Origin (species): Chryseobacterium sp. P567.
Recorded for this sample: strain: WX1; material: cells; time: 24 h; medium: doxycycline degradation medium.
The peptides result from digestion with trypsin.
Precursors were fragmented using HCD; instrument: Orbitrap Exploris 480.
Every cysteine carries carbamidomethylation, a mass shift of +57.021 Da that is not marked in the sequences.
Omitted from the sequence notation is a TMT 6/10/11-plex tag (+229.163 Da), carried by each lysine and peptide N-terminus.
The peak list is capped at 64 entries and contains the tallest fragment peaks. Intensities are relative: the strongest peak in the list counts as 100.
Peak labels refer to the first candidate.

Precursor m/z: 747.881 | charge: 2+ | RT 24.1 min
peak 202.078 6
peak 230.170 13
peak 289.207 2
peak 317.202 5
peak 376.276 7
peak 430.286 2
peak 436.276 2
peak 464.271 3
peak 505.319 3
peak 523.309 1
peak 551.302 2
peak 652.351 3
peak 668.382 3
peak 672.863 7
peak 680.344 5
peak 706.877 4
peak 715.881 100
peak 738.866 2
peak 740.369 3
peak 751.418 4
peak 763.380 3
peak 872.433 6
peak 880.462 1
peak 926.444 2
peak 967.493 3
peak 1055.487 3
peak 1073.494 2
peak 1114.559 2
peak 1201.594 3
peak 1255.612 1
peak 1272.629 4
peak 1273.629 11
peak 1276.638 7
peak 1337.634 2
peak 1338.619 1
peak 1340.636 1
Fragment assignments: 376.28: y1, 505.32: y2, 668.38: y3, 317.20: b1, 464.27: b2, 551.30: b3, 680.34: b4, 751.42: y4-CH4SO, 880.46: y5-CH4SO, 926.44: y5-H2O, 967.49: y6-CH4SO, 1114.56: y7-CH4SO, 763.38: b5-CH4SO, 1055.49: b7-CH4SO, 289.21: a1, 436.28: a2, 523.31: a3, 652.35: a4, 715.88: prec-CH4SO^2, 230.17: intact tag
First choice: SFSEM[Oxidation]YEK
Confidence: 0.99
Lower-ranked matches: nothing close
PTMs: oxidation on M5 | Cleavages seen: 7 of 7 | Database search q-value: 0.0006 | Measured neutral mass: 1493.747 Da | Stretches of unproven order: none